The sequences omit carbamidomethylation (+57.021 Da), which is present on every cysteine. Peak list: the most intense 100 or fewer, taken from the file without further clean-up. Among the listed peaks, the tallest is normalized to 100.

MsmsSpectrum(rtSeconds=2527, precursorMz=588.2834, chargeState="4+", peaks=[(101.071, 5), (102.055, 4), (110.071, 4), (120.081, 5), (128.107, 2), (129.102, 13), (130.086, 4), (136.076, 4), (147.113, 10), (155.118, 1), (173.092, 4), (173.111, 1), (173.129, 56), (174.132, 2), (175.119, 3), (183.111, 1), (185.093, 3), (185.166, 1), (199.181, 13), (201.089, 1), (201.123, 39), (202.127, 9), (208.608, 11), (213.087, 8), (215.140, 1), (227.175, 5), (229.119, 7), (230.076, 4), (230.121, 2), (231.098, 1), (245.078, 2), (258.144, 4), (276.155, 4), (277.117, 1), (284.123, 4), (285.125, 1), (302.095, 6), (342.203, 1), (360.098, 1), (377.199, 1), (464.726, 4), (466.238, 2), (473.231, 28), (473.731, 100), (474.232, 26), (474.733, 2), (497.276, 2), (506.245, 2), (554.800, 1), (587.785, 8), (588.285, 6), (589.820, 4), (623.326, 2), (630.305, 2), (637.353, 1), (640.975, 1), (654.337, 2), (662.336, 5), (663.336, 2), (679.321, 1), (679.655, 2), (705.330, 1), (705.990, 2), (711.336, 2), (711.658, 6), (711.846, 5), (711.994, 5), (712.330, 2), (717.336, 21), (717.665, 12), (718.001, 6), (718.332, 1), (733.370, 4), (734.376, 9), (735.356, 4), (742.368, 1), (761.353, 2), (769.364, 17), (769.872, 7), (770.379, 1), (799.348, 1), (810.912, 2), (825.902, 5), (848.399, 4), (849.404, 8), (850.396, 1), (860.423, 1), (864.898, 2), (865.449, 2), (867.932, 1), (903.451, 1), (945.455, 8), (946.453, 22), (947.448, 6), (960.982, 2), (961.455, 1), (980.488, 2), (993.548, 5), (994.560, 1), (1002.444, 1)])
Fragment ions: imm(E) at 102.06 | imm(H) at 110.07 | imm(F) at 120.08 | y1-H2O at 129.10 | y1-NH3 at 130.09 | y1 at 147.11 | a2 at 173.13 | a2 isotope at 174.13 | b2-H2O at 183.11 | b2 at 201.12 | b2 isotope at 202.13 | y2-H2O at 258.14 | y2 at 276.16 | y9++ at 554.80 | precursor++++ at 588.29 | y10++ at 623.33 | y5 at 637.35 | y16+++ at 640.98 | y17+++ at 679.32 | y17+++ isotope at 679.66 | y18+++ at 717.34 | y18+++ isotope at 717.67 | y18+++ 2nd isotope at 718.00 | y18+++ 3rd isotope at 718.33 | y12-H2O++ at 733.37 | y13++ at 810.91 | y14++ at 867.93 | y15++ at 903.45 | y8 at 980.49
Candidate peptides:
* TVNDDANHHTHKDVETIFEK | 0.99
Modifications: none
Chemical formula: C100H152N30O36
Explained intensity: 34%
Backbone bonds with an ion: 12 of 19
Precursor neutral mass: 2349.104 Da

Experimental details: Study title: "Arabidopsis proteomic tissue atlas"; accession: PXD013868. The sample was taken from Arabidopsis thaliana. Conditions of this sample: strain: Columbia-0; genotype: wild type. Proteolysis: trypsin. Spectra were recorded on Q Exactive HF using HCD fragmentation.